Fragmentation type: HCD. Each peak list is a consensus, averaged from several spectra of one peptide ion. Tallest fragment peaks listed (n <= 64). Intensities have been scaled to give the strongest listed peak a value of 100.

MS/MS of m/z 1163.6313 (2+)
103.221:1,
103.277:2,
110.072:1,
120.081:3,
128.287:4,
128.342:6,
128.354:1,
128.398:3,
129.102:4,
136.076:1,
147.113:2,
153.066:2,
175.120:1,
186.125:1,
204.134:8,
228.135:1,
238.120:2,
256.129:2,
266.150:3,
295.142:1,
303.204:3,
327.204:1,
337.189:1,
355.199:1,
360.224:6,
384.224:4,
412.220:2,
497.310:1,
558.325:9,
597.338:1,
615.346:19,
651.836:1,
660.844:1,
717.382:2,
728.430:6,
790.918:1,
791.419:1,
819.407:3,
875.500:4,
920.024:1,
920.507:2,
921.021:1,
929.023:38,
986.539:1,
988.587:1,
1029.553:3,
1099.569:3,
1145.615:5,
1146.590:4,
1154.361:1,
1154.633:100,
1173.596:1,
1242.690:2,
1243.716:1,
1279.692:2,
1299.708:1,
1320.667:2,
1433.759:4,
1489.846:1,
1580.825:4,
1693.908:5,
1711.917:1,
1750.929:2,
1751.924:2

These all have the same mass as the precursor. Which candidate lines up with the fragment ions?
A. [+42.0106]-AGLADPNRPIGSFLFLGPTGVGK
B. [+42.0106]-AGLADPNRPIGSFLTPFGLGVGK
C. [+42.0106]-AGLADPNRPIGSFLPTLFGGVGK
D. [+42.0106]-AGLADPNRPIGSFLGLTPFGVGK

Answer: A

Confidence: confident
Assigned peaks:
m/z 147.113: y1
m/z 204.134: y2
m/z 303.204: y3
m/z 360.224: y4
m/z 558.325: y6
m/z 615.346: y7
m/z 728.430: y8
m/z 875.500: y9
m/z 988.587: y10
m/z 1279.692: y13
m/z 1489.846: y15
m/z 929.023: y18²⁺
m/z 986.539: y19²⁺
m/z 355.199: b4
m/z 1711.917: b16
m/z 129.102: y1-H2O
m/z 186.125: y2-H2O
m/z 597.338: y7-H2O
m/z 920.024: y18-H2O²⁺
m/z 920.507: y18-NH3²⁺
m/z 153.066: b2-H2O
m/z 266.150: b3-H2O
m/z 337.189: b4-H2O
m/z 819.407: b8-H2O
m/z 1029.553: b10-H2O
m/z 1173.596: b12-H2O
m/z 1320.667: b13-H2O
m/z 660.844: b13-H2O²⁺
m/z 1433.759: b14-H2O
m/z 717.382: b14-H2O²⁺
m/z 1580.825: b15-H2O
m/z 790.918: b15-H2O²⁺
m/z 1693.908: b16-H2O
m/z 1750.929: b17-H2O
m/z 1751.924: b17-NH3
m/z 327.204: a4
m/z 1154.633: p-H2O²⁺
m/z 238.120: int(GPT-H2O)
m/z 256.129: int(GPT)
m/z 412.220: int(PTGVG)
m/z 120.081: imm. F
m/z 791.419: b15-H2O²⁺ 13C
m/z 921.021: y18-NH3²⁺ 13C